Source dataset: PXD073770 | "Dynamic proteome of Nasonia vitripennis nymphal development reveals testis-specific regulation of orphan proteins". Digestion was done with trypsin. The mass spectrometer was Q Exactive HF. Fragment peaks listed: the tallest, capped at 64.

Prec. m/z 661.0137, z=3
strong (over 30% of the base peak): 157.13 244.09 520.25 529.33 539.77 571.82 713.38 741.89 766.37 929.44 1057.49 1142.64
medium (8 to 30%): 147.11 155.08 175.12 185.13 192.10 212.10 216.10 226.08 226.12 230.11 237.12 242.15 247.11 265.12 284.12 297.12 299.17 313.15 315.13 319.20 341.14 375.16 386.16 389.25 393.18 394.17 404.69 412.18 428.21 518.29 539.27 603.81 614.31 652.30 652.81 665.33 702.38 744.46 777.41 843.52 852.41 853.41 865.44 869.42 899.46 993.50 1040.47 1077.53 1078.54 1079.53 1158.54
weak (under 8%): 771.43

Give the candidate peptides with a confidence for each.
AINEAGPGEPSDVSKPITAK
Assignment confidence: firm
Other possibilities: none

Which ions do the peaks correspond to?
147.11 -> y1, 319.20 -> y3, 529.33 -> y5, 744.46 -> y7, 1142.64 -> y11, 571.82 -> y11^2, 713.38 -> y14^2, 741.89 -> y15^2, 777.41 -> y16^2, 185.13 -> b2, 299.17 -> b3, 428.21 -> b4, 766.37 -> b16-H2O^2, 157.13 -> a2, 212.10 -> int. GPG, 226.12 -> int. AGP, 284.12 -> int. PGE, 297.12 -> int. NEA-H2O, 315.13 -> int. NEA, 341.14 -> int. GPGE, 614.31 -> int. PSDVSK
Likely interfering peptide: YTQYTM[+15.9949]ETLR/2 at m/z 661.31, with 175.12 -> y1, 265.12 -> b2, 389.25 -> y3, 393.18 -> b3, 518.29 -> y4, 929.44 -> y7, 1057.49 -> y8, 1158.54 -> y9